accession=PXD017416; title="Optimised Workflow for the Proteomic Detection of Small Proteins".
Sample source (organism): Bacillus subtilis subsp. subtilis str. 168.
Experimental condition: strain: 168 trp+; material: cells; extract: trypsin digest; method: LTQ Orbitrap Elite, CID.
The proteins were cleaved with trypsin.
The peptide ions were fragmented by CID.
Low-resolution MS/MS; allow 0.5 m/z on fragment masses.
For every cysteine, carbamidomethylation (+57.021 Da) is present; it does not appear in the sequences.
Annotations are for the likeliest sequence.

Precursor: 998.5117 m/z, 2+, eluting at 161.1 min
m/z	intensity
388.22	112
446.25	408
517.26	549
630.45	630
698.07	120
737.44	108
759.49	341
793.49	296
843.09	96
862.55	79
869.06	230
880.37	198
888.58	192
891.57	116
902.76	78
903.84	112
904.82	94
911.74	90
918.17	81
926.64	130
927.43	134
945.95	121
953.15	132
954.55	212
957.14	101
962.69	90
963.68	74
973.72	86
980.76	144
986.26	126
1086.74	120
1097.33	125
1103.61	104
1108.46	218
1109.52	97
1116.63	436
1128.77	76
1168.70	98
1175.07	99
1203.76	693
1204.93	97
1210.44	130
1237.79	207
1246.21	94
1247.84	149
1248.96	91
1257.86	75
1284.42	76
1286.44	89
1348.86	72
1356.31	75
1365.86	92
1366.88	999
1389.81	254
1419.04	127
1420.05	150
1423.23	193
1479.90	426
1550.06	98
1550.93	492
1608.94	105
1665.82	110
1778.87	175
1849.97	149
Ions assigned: 446.25 = y4, 759.49 = y7, 888.58 = y8, 1116.63 = y10, 1203.76 = y11, 1366.88 = y12, 1479.90 = y13, 1608.94 = y14, 388.22 = b3, 793.49 = b6, 880.37 = b7, 1108.46 = b9, 1237.79 = b10, 1550.93 = b13, 1665.82 = b14, 1778.87 = b15, 1849.97 = b16, 862.55 = b7-H2O, 517.26 = b4 or y5, 630.45 = y6 or b5, 1109.52 = b9 isotope, 1204.93 = y11 isotope
Best hit: (+26.02)-TFIEIYSDLEELADIAK
Chance of being right: 0.85
Modified residues: an acetaldehyde adduct on the N-terminus; Calculated mass: 1995.0088 Da; Precursor error: +0.0 ppm; Cleavages seen: 11 of 16; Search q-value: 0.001; Protein match: Regulatory protein DegR (degR, P68731); Residues the ladder does not order: T1-I3, D8-L9, E11-A13